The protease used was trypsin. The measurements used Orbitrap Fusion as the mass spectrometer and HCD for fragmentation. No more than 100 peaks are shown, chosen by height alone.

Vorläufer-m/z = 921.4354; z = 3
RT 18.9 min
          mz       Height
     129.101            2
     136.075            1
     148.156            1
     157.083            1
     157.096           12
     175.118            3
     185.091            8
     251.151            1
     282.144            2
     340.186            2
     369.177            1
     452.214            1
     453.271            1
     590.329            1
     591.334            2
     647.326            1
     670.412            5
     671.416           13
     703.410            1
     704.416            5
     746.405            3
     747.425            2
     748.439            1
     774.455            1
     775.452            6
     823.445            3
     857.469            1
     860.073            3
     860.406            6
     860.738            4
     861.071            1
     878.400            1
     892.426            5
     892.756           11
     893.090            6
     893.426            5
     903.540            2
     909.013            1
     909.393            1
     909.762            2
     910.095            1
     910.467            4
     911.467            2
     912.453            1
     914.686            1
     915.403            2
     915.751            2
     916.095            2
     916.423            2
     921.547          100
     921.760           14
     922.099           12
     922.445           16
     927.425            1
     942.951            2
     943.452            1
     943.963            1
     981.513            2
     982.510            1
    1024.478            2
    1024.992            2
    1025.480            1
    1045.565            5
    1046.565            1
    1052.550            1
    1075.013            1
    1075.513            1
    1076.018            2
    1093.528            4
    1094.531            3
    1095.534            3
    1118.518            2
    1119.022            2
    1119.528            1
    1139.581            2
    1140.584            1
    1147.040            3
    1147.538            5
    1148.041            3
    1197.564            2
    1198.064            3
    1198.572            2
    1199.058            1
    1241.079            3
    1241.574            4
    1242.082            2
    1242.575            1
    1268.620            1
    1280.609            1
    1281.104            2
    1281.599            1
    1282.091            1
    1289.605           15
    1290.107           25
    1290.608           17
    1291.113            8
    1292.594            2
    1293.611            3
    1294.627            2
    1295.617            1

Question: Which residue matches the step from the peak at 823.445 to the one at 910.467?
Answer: The two peaks differ by 87.022; this matches serine (S), residue mass 87.032.

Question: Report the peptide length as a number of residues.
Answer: It has 28 residues.

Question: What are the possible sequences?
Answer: SPPSTGSTYGSSQKEESAASGGAAYTKR
Estimated probability: 0.99
Could also be: -

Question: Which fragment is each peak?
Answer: y26^2+i at 1290.107 | y26^2+2i at 1290.608 | y26^2 at 1289.605 | a2 at 157.096 | y27^3+i at 892.756 | y26^2+3i at 1291.113 | b2 at 185.091 | y26^3+i at 860.406 | y27^3+2i at 893.090 | y27^3 at 892.426 | y23^2+i at 1147.538 | y27^3+3i at 893.426 | y26^3+2i at 860.738 | y25^2+i at 1241.574 | y9 at 910.467 | y25^2 at 1241.079 | y24^2+i at 1198.064 | y26^3 at 860.073 | y23^2+2i at 1148.041 | y8 at 823.445 | y23^2 at 1147.040 | y1 at 175.118 | y24^2 at 1197.564 | y10 at 981.513 | y22^2+i at 1119.022 | y19^2 at 942.951 | precursor-NH3^3 at 915.751 | y9+i at 911.467 | y12 at 1139.581 | b3 at 282.144 | y25^2+2i at 1242.082 | y20^2 at 1024.478 | y26-NH3^2 at 1281.104 | y21^2+2i at 1076.018 | y24^2+2i at 1198.572 | y22^2 at 1118.518 | imm(Y) at 136.075 | y21^2 at 1075.013 | y13 at 1268.620 | y26^3+3i at 861.071 | y21^2+i at 1075.513 | y10+i at 982.510 | y19^2+i at 943.452 | b5-H2O at 452.214 | y22^2+2i at 1119.528 | y26-NH3^2+i at 1281.599 | y25^2+3i at 1242.575 | b4 at 369.177 | y11 at 1052.550 | y26-H2O^2 at 1280.609 | y26-NH3^2+2i at 1282.091 | y12+i at 1140.584 | b9 at 878.400